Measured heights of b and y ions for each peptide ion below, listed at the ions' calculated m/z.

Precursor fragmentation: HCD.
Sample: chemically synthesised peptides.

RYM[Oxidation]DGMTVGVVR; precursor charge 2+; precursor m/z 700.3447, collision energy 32
274.187 2 y2
514.220 3 b9^2
582.234 44 b4
818.455 100 y8
871.344 6 b7
933.482 7 y9
970.412 4 b8
1027.434 13 b9
1126.502 8 b10
1225.570 11 b11
1243.581 6 y11

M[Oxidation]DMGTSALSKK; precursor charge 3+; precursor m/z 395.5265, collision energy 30
147.113 41 y1
181.624 2 y3^2
238.166 15 y4^2
263.070 29 b2
273.684 13 y5^2
275.208 24 y2
317.200 16 y6^2
362.240 100 y3
367.724 3 y7^2
394.110 13 b3
396.235 23 y8^2
451.132 4 b4
461.755 4 y9^2
475.324 86 y4
519.268 5 y10^2
546.361 42 y5
633.393 42 y6
734.441 4 y7
791.462 29 y8

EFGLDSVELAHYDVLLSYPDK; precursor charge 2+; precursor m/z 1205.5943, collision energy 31
147.113 11 y1
262.140 9 y2
277.118 5 b2
334.140 8 b3
359.193 100 y3
522.256 21 y4
562.251 4 b5
609.288 21 y5
649.283 4 b6
710.859 3 y12^2
722.372 10 y6
835.456 6 y7
877.394 5 b8
881.457 5 y15^2
924.973 13 y16^2
934.524 10 y8
982.486 7 y17^2
1049.551 6 y9
1067.539 5 y19^2
1198.574 9 b11
1212.615 10 y10
1349.674 29 y11
1361.637 6 b12
1420.711 17 y12
1476.664 9 b13
1533.795 12 y13
1575.733 6 b14
1662.837 12 y14
1688.817 6 b15
1761.906 3 y15
1801.901 6 b16
1848.938 5 y16

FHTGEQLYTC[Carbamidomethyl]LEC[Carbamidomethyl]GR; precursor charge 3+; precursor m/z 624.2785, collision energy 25
232.140 5 y2
285.135 15 b2
350.656 11 b6^2
386.182 5 b3
392.171 18 y3
397.668 15 y6^2
407.198 17 b7^2
448.192 16 y7^2
488.730 16 b8^2
521.214 53 y4
529.723 13 y8^2
539.254 19 b9^2
634.298 46 y5
700.305 46 b6
794.328 74 y6
813.389 74 b7
895.376 100 y7
976.452 25 b8
1058.439 29 y8
1077.500 4 b9

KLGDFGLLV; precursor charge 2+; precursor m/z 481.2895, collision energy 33
118.086 52 y1
231.170 38 y2
242.186 3 b2
281.155 1 b5^2
299.208 3 b3
309.666 1 b6^2
414.235 11 b4
561.303 5 b5
618.325 41 b6
731.409 100 b7
844.493 19 b8

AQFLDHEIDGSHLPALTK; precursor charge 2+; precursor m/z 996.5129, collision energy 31
200.103 33 b2
248.160 19 y2
347.171 18 b3
529.334 100 y5
642.419 15 y6
675.807 24 b12^2
732.349 13 b13^2
841.384 20 b7
923.531 18 y9
1069.495 14 b9
1213.548 14 b11
1280.684 21 y12
1350.607 17 b12
1417.743 19 y13
1463.691 27 b13

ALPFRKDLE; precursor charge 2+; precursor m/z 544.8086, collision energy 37
148.060 12 y1
185.128 9 b2
261.145 5 y2
282.181 1 b3
404.222 1 y6^2
414.740 1 b7^2
452.748 79 y7^2
504.266 3 y4
509.290 4 y8^2
660.367 11 y5
713.446 1 b6
807.436 21 y6
828.473 3 b7
904.489 100 y7
1017.573 1 y8

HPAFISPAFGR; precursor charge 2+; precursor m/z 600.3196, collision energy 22
175.119 1 y1
232.140 1 y2
235.119 87 b2
306.156 4 b3
453.224 3 b4
531.790 100 y10^2
547.299 5 y5
566.309 3 b5
634.331 10 y6
653.341 1 b6
747.415 6 y7
894.483 11 y8
965.520 54 y9
1062.573 13 y10

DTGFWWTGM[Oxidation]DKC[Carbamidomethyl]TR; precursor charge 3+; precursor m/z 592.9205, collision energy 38
175.119 33 y1
217.082 57 b2
274.103 38 b3
276.167 19 y2
282.650 6 y4^2
340.163 5 y5^2
413.681 14 y6^2
421.172 7 b4
436.197 52 y3
442.192 39 y7^2
492.716 70 y8^2
564.292 100 y4
585.755 53 y9^2
607.251 7 b5
671.282 4 b11^2
678.795 17 y10^2
679.319 64 y5
780.840 4 y12^2
826.355 6 y6
883.376 45 y7
984.424 73 y8
1170.503 21 y9

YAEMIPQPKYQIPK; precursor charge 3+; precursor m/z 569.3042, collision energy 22
147.113 1 y1
235.108 35 b2
244.166 6 y2
357.250 1 y3
364.150 11 b3
437.263 1 y7^2
495.191 4 b4
501.293 1 y8^2
549.819 41 y9^2
606.361 17 y10^2
608.275 3 b5
648.372 1 y5
671.881 31 y11^2
675.332 1 b11^2
705.328 1 b6
731.874 1 b12^2
736.403 100 y12^2
771.921 35 y13^2
833.386 1 b7
873.519 3 y7
1001.578 1 y8
1098.631 4 y9

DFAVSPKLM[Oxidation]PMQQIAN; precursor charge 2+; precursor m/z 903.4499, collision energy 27
133.061 17 y1
204.098 13 y2
263.103 33 b2
317.182 11 y3
334.140 100 b3
433.208 38 b4
445.241 7 y4
503.257 3 b9^2
520.240 25 b5
551.784 7 b10^2
573.299 20 y5
617.293 7 b6
617.304 7 b11^2
681.333 19 b12^2
687.349 5 y12^2
745.363 79 b13^2
801.392 30 y7
801.905 33 b14^2
858.472 12 b8
948.428 3 y8
1005.507 56 b9
1233.601 18 b11
1286.660 13 y11
1361.659 8 b12
1373.692 10 y12